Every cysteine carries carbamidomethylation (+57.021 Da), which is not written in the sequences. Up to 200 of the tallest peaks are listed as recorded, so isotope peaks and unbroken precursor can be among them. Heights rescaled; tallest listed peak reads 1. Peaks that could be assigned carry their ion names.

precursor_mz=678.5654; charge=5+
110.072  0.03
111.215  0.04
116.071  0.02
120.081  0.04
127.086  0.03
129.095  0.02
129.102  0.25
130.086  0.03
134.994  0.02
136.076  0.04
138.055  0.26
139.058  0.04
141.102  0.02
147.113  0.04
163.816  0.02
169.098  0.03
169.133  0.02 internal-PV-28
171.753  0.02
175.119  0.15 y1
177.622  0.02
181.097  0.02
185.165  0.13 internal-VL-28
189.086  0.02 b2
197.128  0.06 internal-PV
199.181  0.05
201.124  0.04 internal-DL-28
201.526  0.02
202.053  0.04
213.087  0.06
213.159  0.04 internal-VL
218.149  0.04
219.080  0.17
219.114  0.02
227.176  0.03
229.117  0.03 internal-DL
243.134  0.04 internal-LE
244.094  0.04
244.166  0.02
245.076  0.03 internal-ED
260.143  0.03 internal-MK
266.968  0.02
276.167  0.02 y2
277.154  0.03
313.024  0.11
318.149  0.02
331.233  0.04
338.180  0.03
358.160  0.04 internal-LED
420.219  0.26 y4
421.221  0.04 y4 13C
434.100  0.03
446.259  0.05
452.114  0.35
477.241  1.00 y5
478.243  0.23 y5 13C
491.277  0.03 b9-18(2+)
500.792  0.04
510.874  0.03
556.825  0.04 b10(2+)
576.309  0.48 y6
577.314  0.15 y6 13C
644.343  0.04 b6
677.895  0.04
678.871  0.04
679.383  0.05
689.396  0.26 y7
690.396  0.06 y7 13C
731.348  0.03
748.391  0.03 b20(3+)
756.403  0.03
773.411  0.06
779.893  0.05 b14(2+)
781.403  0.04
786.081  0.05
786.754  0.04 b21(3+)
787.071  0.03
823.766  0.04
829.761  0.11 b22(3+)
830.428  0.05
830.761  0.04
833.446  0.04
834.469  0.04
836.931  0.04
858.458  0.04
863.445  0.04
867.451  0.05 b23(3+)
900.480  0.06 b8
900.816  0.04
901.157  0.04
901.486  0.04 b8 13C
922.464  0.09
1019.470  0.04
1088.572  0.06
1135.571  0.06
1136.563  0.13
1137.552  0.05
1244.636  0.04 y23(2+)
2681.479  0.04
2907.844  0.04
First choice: STMKPVQKVLEDSDLKKSDIDEIVLVGGSTR picked at isotope +1
Assignment confidence: highly likely
Chemical formula: C145H251N39O51S | Bonds covered: 15 of 30 | Source protein: Endoplasmic reticulum chaperone BiP (HSPA5, P11021) | Protein positions: 337-367 | Organism: Homo sapiens | Measured neutral mass: 3387.791 Da (M+1 peak)

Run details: Source organism: Homo sapiens. Enzymatic digestion was performed using trypsin. How were the ions fragmented? By HCD.